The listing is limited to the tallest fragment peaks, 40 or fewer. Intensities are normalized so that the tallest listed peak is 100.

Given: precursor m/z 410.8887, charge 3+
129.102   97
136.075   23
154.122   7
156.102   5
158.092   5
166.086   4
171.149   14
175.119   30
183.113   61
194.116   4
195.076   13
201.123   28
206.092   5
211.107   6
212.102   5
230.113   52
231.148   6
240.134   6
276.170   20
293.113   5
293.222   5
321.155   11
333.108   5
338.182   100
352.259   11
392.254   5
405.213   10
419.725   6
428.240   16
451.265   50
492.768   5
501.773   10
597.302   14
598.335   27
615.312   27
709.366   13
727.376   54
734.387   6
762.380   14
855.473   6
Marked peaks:
ion	m/z
y1 +R	175.119
y2 +Y	338.182
y3 +I	451.265
y4 +F	598.335
y5 +E	727.376
y6 +K	855.473
y6++	428.240
y7++ +F	501.773
y1-NH3	158.092
y2-NH3	321.155
y5-H2O	709.366
y6-NH3++	419.725
y7-H2O++	492.768
b2-H2O	211.107
b5-H2O	615.312
b6-H2O	762.380
a2	201.123
precursor-NH3+++	405.213
int FK	276.170
imm Y	136.075
Plausible peptides:
- EVFKEFIYR [99%]
Chemical formula: C60H87N13O15; Monoisotopic mass: 1229.6445 Da; Mass error: -0.2 ppm; Backbone bonds with an ion: 7 of 8; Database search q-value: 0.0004; Protein: Huntingtin (HTT, P42858); Location: 2444-2452; Organism: Homo sapiens; Measured neutral mass: 1229.644 Da

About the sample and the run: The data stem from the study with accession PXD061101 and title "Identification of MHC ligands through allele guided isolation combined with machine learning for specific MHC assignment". Sample from Homo sapiens. Sample details: strain: LP-1; material: cell line MHC class I immunopeptides; extract: 50% acetonitrile C18 elution. No protease was added before measurement. Acquired on Q Exactive with HCD.